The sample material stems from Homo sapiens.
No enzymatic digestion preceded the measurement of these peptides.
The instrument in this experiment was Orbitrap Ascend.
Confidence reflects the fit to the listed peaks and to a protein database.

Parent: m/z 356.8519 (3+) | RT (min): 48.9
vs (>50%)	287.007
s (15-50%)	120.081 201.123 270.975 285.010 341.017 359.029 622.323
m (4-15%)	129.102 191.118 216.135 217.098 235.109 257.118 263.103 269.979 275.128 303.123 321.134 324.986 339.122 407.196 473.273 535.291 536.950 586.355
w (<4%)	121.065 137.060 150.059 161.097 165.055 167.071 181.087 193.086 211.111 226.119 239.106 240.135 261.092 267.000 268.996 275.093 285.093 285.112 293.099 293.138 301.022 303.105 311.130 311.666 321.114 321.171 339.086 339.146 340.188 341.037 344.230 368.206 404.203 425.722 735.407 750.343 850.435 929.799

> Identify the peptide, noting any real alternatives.
AFDISKKEM
Conf.: secure

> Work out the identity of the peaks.
imm. F = 120.081 | y1 = 150.059 | a2 = 191.118 | y2-H2O = 261.092 | y5^2 = 311.666 | int SKK = 344.230 | y6^2 = 368.206 | y3 = 407.196 | y7^2 = 425.722 | int SKKE = 473.273 | y4 = 535.291 | y5 = 622.323 | y6 = 735.407 | y7 = 850.435

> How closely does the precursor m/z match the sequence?
With a calculated m/z of 356.8513, the error comes to +1.6 ppm.

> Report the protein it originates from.
14-3-3 protein theta (YWHAQ, P27348), residues 152 to 160.

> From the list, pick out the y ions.
y1, y3, y4, y5, y6 and y7.